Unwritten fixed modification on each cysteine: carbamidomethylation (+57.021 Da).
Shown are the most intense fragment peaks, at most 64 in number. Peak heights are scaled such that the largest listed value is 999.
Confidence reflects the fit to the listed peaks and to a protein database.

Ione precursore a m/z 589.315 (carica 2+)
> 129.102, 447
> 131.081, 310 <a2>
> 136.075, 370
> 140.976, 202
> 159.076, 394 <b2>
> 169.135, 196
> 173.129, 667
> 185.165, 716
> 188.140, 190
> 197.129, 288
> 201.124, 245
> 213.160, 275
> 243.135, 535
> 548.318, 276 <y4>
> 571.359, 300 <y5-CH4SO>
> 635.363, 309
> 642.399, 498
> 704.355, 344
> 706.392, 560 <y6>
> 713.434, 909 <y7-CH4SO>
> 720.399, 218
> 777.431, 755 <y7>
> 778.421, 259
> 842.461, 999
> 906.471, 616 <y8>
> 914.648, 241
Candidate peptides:
- SAIEAASM(ox)ILR (confidence 0.99)
Elemental formula: C49H88N14O17S
Theoretical neutral mass: 1176.6173 Da
Bonds covered: 5 of 10
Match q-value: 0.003
Precursor neutral mass: 1176.615 Da

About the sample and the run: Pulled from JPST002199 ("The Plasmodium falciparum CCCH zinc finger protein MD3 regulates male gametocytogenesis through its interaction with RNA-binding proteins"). The sample: organism: Plasmodium falciparum. Protein digestion was performed with trypsin. Fragmentation was carried out by HCD.